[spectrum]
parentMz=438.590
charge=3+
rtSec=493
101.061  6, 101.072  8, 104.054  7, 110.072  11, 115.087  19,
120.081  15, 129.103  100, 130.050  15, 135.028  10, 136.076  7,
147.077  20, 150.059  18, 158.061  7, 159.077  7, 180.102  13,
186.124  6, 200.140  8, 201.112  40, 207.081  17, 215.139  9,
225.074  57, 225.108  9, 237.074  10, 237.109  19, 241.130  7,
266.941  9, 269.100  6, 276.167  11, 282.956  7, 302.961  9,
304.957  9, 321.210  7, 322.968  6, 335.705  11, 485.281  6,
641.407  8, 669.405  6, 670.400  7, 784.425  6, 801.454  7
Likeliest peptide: AAKLEEAARVKQ (low)
Ion assignments:
101.07: immonium Q
115.09: a2
130.05: y1-NH3
147.08: y1
784.43: b8
801.45: y7

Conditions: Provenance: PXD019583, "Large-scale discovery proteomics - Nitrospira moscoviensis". The sample was obtained from Nitrospira moscoviensis. The sample: strain: M-1; genome: NZ_CP011801.1; material: cells; medium: NOB mineral salts medium with nitrite; setting: membrane bioreactor, steady state; extract: membrane protein fraction (DDM solubilised). The digesting enzyme was chymotrypsin. Spectrometer: Q Exactive.